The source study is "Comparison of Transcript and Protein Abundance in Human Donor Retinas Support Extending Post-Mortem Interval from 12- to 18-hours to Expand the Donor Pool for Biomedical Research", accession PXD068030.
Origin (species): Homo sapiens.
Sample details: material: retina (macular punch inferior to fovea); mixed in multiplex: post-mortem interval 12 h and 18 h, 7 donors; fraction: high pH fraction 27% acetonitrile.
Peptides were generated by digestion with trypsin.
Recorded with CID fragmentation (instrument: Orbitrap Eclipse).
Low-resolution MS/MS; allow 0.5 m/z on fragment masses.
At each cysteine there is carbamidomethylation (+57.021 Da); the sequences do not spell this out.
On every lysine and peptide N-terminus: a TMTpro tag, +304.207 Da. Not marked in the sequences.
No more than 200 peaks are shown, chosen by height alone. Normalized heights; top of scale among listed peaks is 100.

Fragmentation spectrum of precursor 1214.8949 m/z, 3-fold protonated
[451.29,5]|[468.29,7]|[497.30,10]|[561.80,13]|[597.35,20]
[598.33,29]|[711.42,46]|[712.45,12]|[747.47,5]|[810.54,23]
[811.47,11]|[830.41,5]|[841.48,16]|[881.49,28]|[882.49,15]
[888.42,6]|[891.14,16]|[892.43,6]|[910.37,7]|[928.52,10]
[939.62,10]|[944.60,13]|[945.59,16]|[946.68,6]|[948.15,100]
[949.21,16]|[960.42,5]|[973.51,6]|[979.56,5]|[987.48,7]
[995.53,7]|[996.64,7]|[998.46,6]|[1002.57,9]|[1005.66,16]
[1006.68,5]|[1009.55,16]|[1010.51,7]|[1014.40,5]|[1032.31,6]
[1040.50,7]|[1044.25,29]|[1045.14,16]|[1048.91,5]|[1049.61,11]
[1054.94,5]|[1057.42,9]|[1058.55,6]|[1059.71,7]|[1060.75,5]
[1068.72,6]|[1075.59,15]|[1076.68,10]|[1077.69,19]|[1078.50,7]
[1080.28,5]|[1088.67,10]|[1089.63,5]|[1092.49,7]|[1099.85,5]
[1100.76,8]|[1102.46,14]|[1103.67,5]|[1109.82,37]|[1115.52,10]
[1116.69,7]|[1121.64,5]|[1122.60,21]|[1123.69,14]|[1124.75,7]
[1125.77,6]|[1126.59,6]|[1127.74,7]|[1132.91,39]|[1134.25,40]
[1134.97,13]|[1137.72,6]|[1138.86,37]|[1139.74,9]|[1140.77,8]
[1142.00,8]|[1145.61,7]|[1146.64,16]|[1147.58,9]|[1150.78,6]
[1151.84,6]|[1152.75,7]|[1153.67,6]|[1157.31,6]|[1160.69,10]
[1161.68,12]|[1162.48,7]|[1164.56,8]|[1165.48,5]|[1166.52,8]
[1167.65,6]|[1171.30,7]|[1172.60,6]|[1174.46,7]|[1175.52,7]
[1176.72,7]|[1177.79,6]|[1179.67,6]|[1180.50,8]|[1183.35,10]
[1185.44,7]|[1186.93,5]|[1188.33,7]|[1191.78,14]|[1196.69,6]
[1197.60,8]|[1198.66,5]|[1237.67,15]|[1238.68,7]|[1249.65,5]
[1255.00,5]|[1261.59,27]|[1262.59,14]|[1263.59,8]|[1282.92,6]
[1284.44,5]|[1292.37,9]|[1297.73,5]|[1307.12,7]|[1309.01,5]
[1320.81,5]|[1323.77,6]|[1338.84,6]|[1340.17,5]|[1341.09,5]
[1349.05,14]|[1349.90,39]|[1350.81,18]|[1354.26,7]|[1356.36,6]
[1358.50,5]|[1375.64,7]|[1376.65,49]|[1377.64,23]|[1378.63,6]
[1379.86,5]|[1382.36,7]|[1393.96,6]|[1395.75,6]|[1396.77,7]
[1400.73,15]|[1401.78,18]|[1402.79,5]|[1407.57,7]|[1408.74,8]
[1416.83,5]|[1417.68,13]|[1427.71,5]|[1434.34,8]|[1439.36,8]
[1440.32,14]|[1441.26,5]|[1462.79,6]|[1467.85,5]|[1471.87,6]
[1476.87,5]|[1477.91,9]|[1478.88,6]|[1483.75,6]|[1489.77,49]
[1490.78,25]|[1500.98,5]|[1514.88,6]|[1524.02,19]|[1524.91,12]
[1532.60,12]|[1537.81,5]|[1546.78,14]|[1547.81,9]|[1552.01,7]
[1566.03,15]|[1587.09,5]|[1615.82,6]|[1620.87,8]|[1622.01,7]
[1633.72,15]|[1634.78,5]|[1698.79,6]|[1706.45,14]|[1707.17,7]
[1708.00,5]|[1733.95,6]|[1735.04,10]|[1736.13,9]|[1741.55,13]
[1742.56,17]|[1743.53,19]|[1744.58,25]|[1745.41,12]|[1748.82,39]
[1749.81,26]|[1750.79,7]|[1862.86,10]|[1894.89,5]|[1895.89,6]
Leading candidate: YEPFSFADDIGSN[Deamidated]NCGYYDLQAVLTHQGR 0.90; else YEPFSFADDIGSNN[Deamidated]CGYYDLQAVLTHQGR 0.10
PTMs: deamidation on N13 | Formula: C155[13C]7H233N39[15N]2O53S | Error: -1.8 ppm | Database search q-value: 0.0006 | Species: Homo sapiens
Peak annotations for the leading candidate: {"468.29": "b1", "497.30": "y4", "561.80": "y10++", "597.35": "b2", "598.33": "y5", "711.42": "y6", "712.45": "y6 iso1", "810.54": "y7", "811.47": "y7 iso1", "841.48": "b4", "881.49": "y8", "882.49": "y8 iso1", "891.14": "y15++", "928.52": "b5", "948.15": "y16++", "1005.66": "y17++", "1009.55": "y9", "1010.51": "y9 iso1", "1075.59": "b6", "1076.68": "b6 iso1", "1077.69": "y19++", "1122.60": "y10", "1123.69": "y10 iso1", "1134.25": "y20++", "1146.64": "b7", "1147.58": "b7 iso1", "1191.78": "y21++", "1237.67": "y11", "1238.68": "y11 iso1", "1261.59": "b8", "1262.59": "b8 iso1", "1376.65": "b9", "1377.64": "b9 iso1", "1400.73": "y12", "1401.78": "y25++", "1489.77": "b10", "1490.78": "b10 iso1", "1524.02": "y27++", "1546.78": "b11", "1547.81": "b11 iso1", "1615.82": "b12-H2O", "1620.87": "y14", "1622.01": "y14 iso1", "1706.45": "b27++", "1735.04": "b28++", "1748.82": "b13", "1749.81": "b13 iso1", "1862.86": "b14", "1894.89": "y16", "1895.89": "y16 iso1"}